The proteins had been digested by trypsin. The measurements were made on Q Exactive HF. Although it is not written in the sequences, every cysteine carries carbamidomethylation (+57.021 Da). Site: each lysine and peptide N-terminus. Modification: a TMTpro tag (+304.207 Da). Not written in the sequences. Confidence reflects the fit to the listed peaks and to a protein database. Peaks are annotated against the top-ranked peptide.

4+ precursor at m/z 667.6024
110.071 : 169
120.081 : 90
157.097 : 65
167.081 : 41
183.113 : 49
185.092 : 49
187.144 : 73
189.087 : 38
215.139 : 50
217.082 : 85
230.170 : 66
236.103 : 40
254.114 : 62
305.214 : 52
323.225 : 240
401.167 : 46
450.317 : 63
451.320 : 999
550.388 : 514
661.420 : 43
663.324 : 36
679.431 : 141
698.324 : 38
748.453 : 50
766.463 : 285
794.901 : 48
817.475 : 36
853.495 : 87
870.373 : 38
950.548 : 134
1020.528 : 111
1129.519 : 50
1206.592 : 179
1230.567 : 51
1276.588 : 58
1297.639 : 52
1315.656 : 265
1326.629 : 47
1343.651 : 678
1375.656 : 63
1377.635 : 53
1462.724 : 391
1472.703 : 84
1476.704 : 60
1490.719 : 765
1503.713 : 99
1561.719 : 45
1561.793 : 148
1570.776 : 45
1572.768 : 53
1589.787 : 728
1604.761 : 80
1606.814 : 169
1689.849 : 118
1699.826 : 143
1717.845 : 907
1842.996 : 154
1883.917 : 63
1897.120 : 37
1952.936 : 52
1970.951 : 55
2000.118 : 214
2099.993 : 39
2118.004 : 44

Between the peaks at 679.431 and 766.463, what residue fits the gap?
Taking the difference yields 87.032, in agreement with serine (S), residue mass 87.032.

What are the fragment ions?
y1 = 451.320, y2 = 550.388, y3 = 679.431, y4 = 766.463, y5 = 853.495, y6 = 950.548, b7 = 1020.528, b9 = 1206.592, b10 = 1343.651, b11 = 1490.719, b12 = 1589.787, b13 = 1717.845, b17 = 2118.004, y3-H2O = 661.420, y4-H2O = 748.453, b10-NH3 = 1326.629, b10-H2O++ = 663.324, b11-H2O = 1472.703, b12-NH3 = 1572.768, b13-H2O = 1699.826, b15-H2O = 1883.917, b16-H2O = 1970.951, b17-H2O = 2099.993, a10 = 1315.656, a11 = 1462.724, a12 = 1561.793, a13 = 1689.849, internal PS-CO = 157.097, internal PS-H2O = 167.081, internal PS = 185.092, internal SE-CO = 189.087, internal SE = 217.082, internal PSSE = 401.167, imm. H = 110.071, imm. F = 120.081, tag ion = 305.214

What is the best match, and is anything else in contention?
LTNSQGDGEHFVQPSSEVK (99%)

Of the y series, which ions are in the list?
y1, y2, y3, y4, y5 and y6.

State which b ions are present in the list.
b7, b9, b10, b11, b12, b13 and b17.

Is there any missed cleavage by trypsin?
No, none.